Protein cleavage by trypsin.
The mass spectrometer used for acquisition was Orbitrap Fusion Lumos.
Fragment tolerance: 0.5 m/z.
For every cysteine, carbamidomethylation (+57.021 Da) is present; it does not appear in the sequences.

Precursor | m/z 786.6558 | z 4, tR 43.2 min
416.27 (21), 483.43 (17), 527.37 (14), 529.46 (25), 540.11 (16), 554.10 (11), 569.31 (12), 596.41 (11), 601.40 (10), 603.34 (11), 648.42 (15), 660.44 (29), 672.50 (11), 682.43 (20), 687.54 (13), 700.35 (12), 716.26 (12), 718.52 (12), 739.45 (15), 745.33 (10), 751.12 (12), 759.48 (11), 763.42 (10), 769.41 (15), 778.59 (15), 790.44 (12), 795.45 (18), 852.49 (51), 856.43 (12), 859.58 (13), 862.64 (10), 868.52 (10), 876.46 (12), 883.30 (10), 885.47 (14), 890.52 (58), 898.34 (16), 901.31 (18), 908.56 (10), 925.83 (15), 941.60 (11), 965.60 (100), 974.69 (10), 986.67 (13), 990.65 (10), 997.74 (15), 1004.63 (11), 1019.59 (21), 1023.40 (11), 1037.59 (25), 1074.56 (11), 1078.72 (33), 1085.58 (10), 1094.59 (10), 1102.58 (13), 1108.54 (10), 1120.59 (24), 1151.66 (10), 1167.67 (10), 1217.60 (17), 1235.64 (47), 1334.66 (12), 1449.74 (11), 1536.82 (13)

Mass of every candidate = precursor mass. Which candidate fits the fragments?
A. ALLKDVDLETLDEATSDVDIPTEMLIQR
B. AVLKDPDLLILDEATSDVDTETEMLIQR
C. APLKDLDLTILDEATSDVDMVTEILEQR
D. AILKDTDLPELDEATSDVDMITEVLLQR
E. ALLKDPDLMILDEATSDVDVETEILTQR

B, which is AVLKDPDLLILDEATSDVDTETEMLIQR.

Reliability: very high, 99%
Peak identities:
416.27: y(3)
529.46: y(4)
660.44: y(5)
890.52: y(7)
1019.59: y(8)
1120.59: y(9)
1235.64: y(10)
1334.66: y(11)
1449.74: y(12)
527.37: b(5)
739.45: b(7)
852.49: b(8)
965.60: b(9)
483.43: b(9)^2
1078.72: b(10)
540.11: b(10)^2
718.52: b(13)^2
1102.58: y(9)-H2O
1217.60: y(10)-H2O
795.45: b(15)-H2O^2
596.41: b(11)^2 or a(6)
1536.82: y(13) or y(27)^2